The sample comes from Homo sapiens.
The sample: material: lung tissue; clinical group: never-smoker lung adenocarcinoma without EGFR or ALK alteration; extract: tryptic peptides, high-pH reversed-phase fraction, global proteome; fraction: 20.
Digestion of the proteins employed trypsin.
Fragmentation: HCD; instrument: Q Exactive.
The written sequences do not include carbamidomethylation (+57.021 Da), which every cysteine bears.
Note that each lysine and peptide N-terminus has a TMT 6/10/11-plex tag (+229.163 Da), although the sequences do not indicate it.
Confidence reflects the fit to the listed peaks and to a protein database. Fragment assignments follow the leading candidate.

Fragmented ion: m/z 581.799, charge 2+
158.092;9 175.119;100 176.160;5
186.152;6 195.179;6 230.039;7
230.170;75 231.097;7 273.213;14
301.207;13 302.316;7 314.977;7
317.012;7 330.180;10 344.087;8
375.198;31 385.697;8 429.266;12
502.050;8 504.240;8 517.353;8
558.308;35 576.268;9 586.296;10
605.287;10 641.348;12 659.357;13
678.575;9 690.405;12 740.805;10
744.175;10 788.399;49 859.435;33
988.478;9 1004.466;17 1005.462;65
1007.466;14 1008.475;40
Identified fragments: 175.119 y1 +R, 375.198 y3 +AE, 504.240 y4 +E, 605.287 y5 +T, 301.207 b1 +A, 429.266 b2 +Q, 558.308 b3 +E, 659.357 b4 +T, 788.399 b5 +E, 859.435 b6 +A, 988.478 b7 +E, 158.092 y1-NH3, 641.348 b4-H2O, 273.213 a1, 231.097 int. ET, 230.170 intact tag
Putative IDs:
- AQETEAER	very strong, 99%
Elemental formula: C44[13C]4H80N13[15N]O19
Explained intensity: 60%
Cleavages seen: 7 of 7
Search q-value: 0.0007
Protein match: Nesprin-2 (SYNE2, Q8WXH0)
Protein positions: 3349-3356
Protein's organism: Homo sapiens
Precursor neutral mass: 1161.583 Da
Order not shown by the fragments: none